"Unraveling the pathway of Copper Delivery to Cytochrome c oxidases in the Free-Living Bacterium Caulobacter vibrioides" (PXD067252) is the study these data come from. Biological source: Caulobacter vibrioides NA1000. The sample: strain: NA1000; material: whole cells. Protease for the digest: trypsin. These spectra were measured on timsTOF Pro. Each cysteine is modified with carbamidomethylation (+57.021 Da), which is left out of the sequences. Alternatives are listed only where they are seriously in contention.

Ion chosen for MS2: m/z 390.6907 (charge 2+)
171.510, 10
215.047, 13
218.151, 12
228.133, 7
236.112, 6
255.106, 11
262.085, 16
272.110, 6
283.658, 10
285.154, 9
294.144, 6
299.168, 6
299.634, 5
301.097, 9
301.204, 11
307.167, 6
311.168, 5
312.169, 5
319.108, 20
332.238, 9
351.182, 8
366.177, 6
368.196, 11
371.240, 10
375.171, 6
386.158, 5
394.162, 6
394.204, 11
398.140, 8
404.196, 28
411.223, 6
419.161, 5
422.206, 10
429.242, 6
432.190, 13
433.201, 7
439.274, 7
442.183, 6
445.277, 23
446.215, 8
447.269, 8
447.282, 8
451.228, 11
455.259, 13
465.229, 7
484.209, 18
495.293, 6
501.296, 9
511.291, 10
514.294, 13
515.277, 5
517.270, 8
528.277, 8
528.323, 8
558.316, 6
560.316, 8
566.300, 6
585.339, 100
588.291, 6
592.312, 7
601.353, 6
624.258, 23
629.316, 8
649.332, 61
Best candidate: MGM(+15.99)NLAK - high
Modified residues: oxidation on M3
Molecular formula: C31H57N9O10S2
Intensity explained: 27%
Bond coverage: 4 of 6
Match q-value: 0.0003
Taxon: Caulobacter vibrioides
Precursor neutral mass: 779.367 Da
Matched peaks: 218.15 is y2 +AK; 445.28 is y4 +NL; 592.31 is y5 +M(+15.99); 649.33 is y6 +G; 585.34 is y6-CH4SO